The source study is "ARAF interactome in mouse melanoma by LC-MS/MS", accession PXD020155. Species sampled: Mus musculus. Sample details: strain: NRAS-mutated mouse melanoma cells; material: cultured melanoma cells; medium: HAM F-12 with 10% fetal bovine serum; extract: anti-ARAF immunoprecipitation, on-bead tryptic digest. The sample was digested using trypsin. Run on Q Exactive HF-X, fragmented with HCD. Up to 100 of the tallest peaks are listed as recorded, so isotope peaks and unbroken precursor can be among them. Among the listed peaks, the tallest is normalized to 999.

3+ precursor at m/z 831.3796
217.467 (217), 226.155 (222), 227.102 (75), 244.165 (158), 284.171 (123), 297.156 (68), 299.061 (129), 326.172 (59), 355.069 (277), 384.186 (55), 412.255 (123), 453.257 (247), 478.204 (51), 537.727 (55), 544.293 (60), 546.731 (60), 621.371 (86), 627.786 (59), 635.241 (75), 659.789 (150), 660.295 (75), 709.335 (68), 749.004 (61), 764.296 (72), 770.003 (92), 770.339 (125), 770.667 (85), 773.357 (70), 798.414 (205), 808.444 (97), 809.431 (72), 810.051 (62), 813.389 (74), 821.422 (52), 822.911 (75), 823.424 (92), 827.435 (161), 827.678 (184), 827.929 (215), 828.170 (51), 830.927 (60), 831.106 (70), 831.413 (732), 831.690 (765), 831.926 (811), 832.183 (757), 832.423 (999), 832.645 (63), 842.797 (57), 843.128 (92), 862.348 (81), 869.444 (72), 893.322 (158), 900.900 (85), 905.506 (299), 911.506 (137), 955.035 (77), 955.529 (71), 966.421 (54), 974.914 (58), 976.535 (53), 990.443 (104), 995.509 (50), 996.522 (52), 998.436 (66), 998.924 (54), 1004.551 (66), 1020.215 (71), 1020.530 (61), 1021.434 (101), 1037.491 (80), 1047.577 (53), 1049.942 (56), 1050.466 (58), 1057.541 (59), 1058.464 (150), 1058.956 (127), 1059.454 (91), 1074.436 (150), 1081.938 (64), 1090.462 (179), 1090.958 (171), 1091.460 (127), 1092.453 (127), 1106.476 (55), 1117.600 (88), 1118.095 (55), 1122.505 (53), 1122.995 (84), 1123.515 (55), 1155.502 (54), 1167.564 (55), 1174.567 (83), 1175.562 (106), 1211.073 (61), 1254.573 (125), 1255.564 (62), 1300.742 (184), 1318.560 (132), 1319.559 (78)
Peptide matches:
#1 ALKGQYNFDHPDAFDNDLM(+15.99)HK [90%]
Modifications: oxidation on M19; Theoretical neutral mass: 2491.1227 Da; Precursor mass error: -2.3 ppm; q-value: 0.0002; From protein: Uridine-cytidine kinase 1 (Uck1, P52623); Protein's organism: Mus musculus; Precursor neutral mass: 2491.117 Da
Peak annotations: 1090.462 = y18++; 1090.958 = y18++ 13C; 1058.464 = y18-CH4SO++; 659.789 = y11++; 1318.560 = y11+; 1091.460 = y18++ 13C2; 1254.573 = b11-NH3+; 770.339 = y19+++ 13C; 284.171 = y2+; 1175.562 = b10+ 13C; 770.003 = y19+++; 770.667 = y19+++ 13C2; 1174.567 = b10+; 1037.491 = b9+; 1319.559 = y11+ 13C; 660.295 = y11++ 13C; 773.357 = y6+; 1081.938 = y18-NH3++; 810.051 = precursor-CH4SO+++; 1211.073 = y20++; 544.293 = y4+; 627.786 = b11-NH3++; 974.914 = b17++; 1106.476 = y9+; 966.421 = b17-NH3++